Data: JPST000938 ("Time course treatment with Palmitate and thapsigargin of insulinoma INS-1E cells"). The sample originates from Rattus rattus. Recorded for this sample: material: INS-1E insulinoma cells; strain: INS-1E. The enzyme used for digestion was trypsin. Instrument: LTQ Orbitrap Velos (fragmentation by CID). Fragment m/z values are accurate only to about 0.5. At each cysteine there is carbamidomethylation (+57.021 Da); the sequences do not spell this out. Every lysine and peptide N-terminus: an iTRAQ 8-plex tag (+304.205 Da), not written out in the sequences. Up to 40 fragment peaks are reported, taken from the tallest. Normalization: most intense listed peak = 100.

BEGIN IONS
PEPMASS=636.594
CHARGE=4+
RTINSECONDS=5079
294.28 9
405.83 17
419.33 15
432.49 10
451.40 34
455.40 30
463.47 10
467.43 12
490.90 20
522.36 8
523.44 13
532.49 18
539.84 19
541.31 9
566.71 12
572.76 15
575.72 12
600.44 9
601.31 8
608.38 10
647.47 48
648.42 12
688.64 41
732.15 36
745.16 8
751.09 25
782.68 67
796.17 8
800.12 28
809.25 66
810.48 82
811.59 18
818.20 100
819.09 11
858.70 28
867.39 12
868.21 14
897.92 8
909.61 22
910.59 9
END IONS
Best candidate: NLDYVATSINEAVTKFQ + a sodium ion in place of a proton (+21.982 Da) (site open) - 0.90
Measured neutral mass: 2542.347 Da
Labelled peaks:
818.20,y12++
810.48,b4+
782.68,y11++
809.25,b12++ or y12-H2O++
647.47,b3+
688.64,y9++
732.15,y10++
532.49,b2+
811.59,b4+ 13C
419.33,b1+
648.42,b3+ 13C
294.28,y2+